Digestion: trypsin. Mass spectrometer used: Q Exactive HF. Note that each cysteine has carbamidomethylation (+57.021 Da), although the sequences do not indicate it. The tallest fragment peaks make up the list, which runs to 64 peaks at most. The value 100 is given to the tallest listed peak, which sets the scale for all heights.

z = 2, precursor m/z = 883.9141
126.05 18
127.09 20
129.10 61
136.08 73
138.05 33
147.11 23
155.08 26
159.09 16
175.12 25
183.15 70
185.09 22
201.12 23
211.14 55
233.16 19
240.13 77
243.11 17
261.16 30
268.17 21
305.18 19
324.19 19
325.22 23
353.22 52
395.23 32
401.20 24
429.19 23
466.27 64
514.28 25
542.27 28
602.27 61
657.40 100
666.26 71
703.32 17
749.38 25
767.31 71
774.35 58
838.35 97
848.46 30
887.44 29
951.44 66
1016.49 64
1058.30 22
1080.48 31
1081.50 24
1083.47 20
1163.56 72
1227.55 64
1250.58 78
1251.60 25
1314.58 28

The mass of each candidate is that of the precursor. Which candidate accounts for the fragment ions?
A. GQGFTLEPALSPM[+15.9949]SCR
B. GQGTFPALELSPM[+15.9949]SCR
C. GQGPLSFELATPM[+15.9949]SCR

C - GQGPLSFELATPM[+15.9949]SCR.

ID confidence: very strong, 99%
Fragment assignments:
175.12	y1
243.11	b3
268.17	internal GPL
602.27	y5-CH4SO
666.26	y5
703.32	y6-CH4SO
767.31	y6
774.35	y7-CH4SO
838.35	y7
887.44	y8-CH4SO
951.44	y8
1016.49	y9-CH4SO
1080.48	y9
1227.55	y10
1250.58	y11-CH4SO
1314.58	y11